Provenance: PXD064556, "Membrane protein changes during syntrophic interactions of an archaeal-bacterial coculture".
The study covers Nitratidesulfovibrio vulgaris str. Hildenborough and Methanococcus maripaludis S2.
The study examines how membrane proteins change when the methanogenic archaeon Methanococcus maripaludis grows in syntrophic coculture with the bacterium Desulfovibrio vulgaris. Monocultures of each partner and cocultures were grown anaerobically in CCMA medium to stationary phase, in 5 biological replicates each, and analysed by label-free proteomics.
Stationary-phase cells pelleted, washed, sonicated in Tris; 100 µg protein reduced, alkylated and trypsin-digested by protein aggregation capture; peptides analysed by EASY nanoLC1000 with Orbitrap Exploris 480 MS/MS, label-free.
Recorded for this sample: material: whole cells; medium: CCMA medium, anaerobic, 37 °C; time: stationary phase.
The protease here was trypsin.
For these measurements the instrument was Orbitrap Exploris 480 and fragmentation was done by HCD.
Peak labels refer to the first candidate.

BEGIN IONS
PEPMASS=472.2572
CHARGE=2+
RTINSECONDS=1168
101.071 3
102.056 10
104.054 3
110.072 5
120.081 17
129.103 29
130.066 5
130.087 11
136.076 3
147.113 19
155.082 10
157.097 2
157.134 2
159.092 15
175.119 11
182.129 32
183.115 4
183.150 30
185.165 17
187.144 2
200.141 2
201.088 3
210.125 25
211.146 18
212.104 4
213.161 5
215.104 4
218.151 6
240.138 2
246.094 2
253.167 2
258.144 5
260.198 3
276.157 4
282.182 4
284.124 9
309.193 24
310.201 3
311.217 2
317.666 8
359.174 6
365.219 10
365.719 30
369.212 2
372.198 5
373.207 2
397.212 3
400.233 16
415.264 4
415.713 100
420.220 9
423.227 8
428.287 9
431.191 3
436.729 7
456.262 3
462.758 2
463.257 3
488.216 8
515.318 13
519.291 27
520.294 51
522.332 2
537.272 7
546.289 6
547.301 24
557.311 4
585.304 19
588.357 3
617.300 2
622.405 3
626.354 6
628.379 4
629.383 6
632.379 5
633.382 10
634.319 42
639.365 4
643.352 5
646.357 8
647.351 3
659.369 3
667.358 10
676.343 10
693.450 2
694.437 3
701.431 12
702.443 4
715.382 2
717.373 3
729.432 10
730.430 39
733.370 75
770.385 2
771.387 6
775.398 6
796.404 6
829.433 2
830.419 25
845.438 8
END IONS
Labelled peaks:
ion	m/z
y1 +R	175.119
y4 +GPA	400.233
y5 +F	547.301
y6 +E	676.343
y7 +G	733.370
y8 +P	830.419
y8^2+	415.713
b2 +LP	211.146
b4 +GE	397.212
a2	183.150
a4	369.212
precursor-H2O^2+	463.257
int PGE	284.124
int PGEF	431.191
int PGEFG	488.216
imm. E	102.056
imm. F	120.081
Sequences that fit:
#1 LPGEFGPAR (very high, 99%)
Mods: none
Matched intensity: 34%
Bonds covered: 6 of 8
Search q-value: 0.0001
Source protein: Aminotransferase, DegT/DnrJ/EryC1/StrS family (DVU_0075, Q72FY8)
Protein's organism: Nitratidesulfovibrio vulgaris
Measured neutral mass: 942.500 Da
Residues whose order the peaks leave open: G6-A8